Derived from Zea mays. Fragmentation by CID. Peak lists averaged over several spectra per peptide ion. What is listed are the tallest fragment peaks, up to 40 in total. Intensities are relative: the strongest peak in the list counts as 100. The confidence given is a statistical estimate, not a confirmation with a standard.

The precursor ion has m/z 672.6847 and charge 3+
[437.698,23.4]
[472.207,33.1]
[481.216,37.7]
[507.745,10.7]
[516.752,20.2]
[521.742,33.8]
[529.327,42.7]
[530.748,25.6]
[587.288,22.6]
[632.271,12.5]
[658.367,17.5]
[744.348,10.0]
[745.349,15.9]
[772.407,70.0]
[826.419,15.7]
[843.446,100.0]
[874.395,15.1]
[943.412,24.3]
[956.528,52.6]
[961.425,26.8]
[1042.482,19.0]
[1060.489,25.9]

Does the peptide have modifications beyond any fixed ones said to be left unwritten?
Modifications to report: none.

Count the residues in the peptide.
Its length is 18 residues.

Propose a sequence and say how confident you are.
ELHDHLESVLANEPVSVK (prob. 99%)

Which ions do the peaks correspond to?
437.698 b7²⁺; 472.207 b8-H2O²⁺; 481.216 b8²⁺; 521.742 b9-H2O²⁺; 529.327 y5; 530.748 b9²⁺; 587.288 b10²⁺; 632.271 b5; 658.367 y6; 744.348 b13²⁺; 745.349 b6; 772.407 y7; 826.419 y8-NH3; 843.446 y8; 874.395 b7; 943.412 b8-H2O; 956.528 y9; 961.425 b8; 1042.482 b9-H2O; 1060.489 b9

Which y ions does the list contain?
y5, y6, y7, y8 and y9.

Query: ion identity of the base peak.
At m/z 843.446 the ion is y8, which denotes the last 8 residues (ANEPVSVK), charge 1+.

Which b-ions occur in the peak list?
b5, b6, b7, b8, b9, b10 and b13.

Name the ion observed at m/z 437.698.
m/z 437.698 is b7²⁺: the first 7 residues (ELHDHLE), charge 2+.